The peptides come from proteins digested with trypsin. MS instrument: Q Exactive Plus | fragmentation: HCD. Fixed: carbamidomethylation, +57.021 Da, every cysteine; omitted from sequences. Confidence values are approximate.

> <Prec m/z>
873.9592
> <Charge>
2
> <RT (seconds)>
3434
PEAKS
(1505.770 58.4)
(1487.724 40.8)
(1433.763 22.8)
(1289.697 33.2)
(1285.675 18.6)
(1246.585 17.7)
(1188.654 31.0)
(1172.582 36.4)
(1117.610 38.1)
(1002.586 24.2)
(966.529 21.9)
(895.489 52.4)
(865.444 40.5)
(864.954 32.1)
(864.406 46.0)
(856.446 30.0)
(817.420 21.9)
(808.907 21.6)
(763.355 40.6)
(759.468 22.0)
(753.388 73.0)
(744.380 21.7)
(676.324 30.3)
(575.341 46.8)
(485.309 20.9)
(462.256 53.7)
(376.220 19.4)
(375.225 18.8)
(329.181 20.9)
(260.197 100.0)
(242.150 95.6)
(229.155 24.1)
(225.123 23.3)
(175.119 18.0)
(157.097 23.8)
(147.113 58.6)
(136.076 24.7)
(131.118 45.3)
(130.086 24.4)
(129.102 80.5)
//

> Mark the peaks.
129.102	y1-H2O
130.086	y1-NH3
147.113	y1
225.123	b2-NH3
242.150	b2
260.197	y2
329.181	b3
375.225	y3
462.256	y4
575.341	y5
753.388	y14^2
759.468	y7
808.907	y15-NH3^2
817.420	y15^2
864.954	prec-H2O^2
865.444	prec-NH3^2
1002.586	y9
1117.610	y10
1172.582	b11
1188.654	y11
1285.675	b12
1289.697	y12
1487.724	b14
1505.770	y14

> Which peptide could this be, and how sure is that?
- LQSETADKDAIISDLK: 0.99

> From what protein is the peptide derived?
Axoneme-associated protein GASP-180 (GL50803_0061565, A0A644EY22, Giardia intestinalis), residues 293 to 308; the same sequence is also encoded elsewhere (other genes: 1).

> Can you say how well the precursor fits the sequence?
m/z calculated: 873.9596. Resulting error: -0.5 ppm.